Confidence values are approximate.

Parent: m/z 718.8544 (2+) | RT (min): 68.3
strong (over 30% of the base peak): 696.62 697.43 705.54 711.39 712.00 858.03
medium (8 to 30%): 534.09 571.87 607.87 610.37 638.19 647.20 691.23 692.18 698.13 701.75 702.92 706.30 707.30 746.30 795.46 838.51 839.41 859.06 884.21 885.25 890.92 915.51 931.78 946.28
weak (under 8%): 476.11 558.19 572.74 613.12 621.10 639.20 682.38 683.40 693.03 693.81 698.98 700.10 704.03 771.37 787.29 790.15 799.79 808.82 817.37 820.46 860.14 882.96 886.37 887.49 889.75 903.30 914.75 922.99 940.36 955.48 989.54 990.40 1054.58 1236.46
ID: LSMDMLVLEEEK (fairly high)
Modified residues: none
Formula: C61H105N13O22S2
Precursor error: +0.3 ppm
Matched intensity: 11%
Peak labels:
m/z 691.23: b6
m/z 647.20: y5
m/z 746.30: y6
m/z 534.09: y4
m/z 692.18: b6 iso1
m/z 990.40: y8
m/z 903.30: b8
m/z 1236.46: y10
m/z 790.15: b7

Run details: Peptides were generated by digestion with trypsin. Fragmented using CID. Fragment m/z values are accurate only to about 0.5.